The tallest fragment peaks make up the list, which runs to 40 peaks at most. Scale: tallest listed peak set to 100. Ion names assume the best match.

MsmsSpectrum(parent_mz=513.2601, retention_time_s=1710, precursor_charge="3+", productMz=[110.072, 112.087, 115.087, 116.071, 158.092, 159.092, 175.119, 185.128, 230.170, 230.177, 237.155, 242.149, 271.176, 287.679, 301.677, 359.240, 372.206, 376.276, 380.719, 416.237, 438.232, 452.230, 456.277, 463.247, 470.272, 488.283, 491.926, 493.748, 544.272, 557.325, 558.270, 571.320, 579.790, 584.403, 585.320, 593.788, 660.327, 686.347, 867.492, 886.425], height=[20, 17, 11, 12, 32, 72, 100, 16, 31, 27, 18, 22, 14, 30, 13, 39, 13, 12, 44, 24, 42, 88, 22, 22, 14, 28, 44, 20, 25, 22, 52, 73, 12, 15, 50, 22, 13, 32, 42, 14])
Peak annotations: immonium R-NH3 at 112.087 | y1-NH3 at 158.092 | immonium W at 159.092 | y1 at 175.119 | int(AL) at 185.128 | intact tag at 230.170 | b2(2+) at 237.155 | y2-NH3 at 271.176 | b3(2+) at 301.677 | y3 at 359.240 | b5(2+) at 452.230 | b2-NH3 at 456.277 | y4-H2O at 470.272 | y4 at 488.283 | prec-CH4SO(3+) at 491.926 | y5-CH4SO at 571.320 | b3-NH3 at 585.320 | y6-CH4SO at 686.347 | b5-NH3 at 886.425
Putative IDs:
1. (tmt)-SREWDM(ox)EALR - 99%
Mods: a TMT 6/10/11-plex tag on the N-terminus and oxidation on M6 | Chemical formula: C62[13C]4H105N18[15N]O21S | Calculated mass: 1536.7558 Da | Error: +1.8 ppm | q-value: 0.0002 | Source protein: Cytoskeleton-associated protein 4 (CKAP4, Q07065) | Position in protein: 302-311 | Taxon: Homo sapiens | Precursor neutral mass: 1536.758 Da | Residues the ladder does not order: S1-R2, W4-D5, A8-L9

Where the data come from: The sample was taken from Homo sapiens. Sample details: run type: fraction series; material: cells; fraction: 3. Protein digestion was performed with trypsin. MS instrument: Q Exactive HF | fragmentation: HCD.